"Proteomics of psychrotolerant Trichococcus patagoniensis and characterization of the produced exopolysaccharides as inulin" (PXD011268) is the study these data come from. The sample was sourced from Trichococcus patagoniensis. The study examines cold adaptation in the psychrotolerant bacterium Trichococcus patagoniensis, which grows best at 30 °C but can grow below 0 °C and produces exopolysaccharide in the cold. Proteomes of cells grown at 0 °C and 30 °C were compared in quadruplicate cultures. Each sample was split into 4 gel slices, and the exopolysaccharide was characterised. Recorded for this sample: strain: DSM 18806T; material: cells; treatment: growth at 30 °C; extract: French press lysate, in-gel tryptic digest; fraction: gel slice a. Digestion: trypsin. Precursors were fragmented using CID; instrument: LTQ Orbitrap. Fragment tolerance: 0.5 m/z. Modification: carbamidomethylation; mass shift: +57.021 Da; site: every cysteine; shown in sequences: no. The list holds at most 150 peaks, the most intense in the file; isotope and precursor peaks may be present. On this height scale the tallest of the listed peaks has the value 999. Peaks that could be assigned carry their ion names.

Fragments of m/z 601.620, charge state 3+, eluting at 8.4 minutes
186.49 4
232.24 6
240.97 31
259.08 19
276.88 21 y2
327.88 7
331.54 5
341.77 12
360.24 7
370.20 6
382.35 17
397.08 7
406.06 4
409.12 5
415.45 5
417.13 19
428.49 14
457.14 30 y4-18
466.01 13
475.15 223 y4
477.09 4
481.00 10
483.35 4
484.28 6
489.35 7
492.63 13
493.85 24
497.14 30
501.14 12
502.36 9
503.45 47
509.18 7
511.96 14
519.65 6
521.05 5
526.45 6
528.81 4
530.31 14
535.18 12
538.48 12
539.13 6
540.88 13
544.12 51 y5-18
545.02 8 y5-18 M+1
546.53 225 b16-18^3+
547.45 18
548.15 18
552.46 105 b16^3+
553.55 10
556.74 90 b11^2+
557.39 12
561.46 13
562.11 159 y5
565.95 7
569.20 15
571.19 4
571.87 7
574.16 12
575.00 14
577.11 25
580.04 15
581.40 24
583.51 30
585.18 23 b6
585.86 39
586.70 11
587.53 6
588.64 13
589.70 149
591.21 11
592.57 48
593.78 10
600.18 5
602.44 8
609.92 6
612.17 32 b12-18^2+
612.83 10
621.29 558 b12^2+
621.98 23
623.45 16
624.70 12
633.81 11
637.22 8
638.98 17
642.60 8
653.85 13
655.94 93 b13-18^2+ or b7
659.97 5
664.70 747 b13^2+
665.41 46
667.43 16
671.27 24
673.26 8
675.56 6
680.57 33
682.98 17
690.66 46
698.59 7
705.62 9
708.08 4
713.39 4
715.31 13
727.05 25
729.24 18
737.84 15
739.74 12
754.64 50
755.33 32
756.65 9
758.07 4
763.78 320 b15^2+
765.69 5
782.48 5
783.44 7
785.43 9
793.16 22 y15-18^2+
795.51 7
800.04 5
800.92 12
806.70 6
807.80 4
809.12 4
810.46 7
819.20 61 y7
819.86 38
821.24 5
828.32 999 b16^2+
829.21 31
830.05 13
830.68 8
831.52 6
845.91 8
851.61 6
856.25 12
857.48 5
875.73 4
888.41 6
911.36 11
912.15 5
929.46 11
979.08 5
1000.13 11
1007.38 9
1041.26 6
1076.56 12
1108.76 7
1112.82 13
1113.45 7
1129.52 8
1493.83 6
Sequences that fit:
  AKQAADAAEKQESPTEE 99%
Modifications: none | Molecular formula: C73H119N21O32 | Theoretical neutral mass: 1801.8330 Da | Explained intensity: 67% | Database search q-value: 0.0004 | Protein's organism: Trichococcus patagoniensis